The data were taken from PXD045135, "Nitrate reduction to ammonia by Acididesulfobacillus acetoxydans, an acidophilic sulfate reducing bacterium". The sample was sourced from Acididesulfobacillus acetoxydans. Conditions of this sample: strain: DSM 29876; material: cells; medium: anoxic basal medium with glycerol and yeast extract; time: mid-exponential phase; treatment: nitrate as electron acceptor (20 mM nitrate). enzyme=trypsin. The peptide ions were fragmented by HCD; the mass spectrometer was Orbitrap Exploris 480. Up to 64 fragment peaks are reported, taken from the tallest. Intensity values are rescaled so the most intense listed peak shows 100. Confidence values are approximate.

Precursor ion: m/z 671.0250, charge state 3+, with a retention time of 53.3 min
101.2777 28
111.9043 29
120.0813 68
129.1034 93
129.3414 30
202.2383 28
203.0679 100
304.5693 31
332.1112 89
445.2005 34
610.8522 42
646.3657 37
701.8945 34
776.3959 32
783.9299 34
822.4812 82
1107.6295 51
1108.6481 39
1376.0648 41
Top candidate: SDELFQALGTFVETLKGR
Match probability: 90%
Close rivals: n/a
Modified residues: none; Calculated mass: 2010.0422 Da; Mass error: +5.4 ppm; Matched intensity: 53%; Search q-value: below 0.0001; Protein's organism: Acididesulfobacillus acetoxydans
Peak identities: 1107.6295 (y10); 610.8522 (y11++); 646.3657 (y12++); 783.9299 (y14++); 203.0679 (b2); 332.1112 (b3); 445.2005 (b4); 701.8945 (y13-NH3++); 120.0813 (F immonium)